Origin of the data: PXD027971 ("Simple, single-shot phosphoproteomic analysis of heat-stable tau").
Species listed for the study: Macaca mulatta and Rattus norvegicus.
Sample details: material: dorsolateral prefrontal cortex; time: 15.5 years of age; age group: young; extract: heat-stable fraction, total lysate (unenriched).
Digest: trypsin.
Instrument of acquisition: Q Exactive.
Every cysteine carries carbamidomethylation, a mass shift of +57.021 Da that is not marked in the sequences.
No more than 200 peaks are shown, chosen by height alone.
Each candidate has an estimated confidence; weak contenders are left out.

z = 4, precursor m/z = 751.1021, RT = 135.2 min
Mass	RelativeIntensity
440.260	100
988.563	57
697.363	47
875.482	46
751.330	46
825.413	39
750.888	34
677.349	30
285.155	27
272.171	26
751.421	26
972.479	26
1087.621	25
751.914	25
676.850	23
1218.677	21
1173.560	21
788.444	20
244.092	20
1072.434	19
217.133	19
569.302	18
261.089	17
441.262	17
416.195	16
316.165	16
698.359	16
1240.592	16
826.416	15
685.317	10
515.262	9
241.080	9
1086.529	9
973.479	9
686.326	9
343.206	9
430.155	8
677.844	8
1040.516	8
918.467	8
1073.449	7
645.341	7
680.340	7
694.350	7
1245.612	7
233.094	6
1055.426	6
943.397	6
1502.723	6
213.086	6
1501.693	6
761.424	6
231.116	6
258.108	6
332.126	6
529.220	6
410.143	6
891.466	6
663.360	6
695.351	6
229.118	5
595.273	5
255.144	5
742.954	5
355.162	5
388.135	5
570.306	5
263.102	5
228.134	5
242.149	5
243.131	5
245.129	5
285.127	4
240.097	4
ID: DQGEVGVEEEPFALGAEASNFQQEPAPR (99%)
Modifications: none
Monoisotopic mass: 3000.3737 Da
Mass error: +1.9 ppm
Bonds covered: 16 of 27
Neutral mass: 3000.379 Da
Order not fixed by the main ion series: D1-Q2, G3-E4, G6-V7, P11-L14, G15-A18, P27-R28
Assignments: 272.171: y2 +PR; 343.206: y3 +A; 440.260: y4 +P; 569.302: y5 +E; 285.155: y5^2+; 697.363: y6 +Q; 825.413: y7 +Q; 972.479: y8 +F; 1086.529: y9 +N; 1173.560: y10 +S; 1501.693: y14; 244.092: b2 +DQ; 430.155: b4 +GE; 529.220: b5 +V; 685.317: b7 +GV; 943.397: b9 +EE; 1072.434: b10 +E; 255.144: y2-NH3; 680.340: y6-NH3; 1055.426: b10-NH3; 217.133: internal PF-CO; 229.118: internal EV; 240.097: internal QE-H2O; 242.149: internal ALG; 245.129: internal PF; 258.108: internal QE; 316.165: internal PFA; 355.162: internal QEP; 388.135: internal EEE; 441.262: y4 13C; 570.306: y5 13C; 686.326: b7 13C; 826.416: y7 13C; 973.479: y8 13C
Further peaks fit a co-eluting peptide: VGQMVLSGVDTVLGK/2 at m/z 751.92, with 416.195: b4; 515.262: b5; 788.444: y8; 875.482: y9; 988.563: y10; 1218.677: y12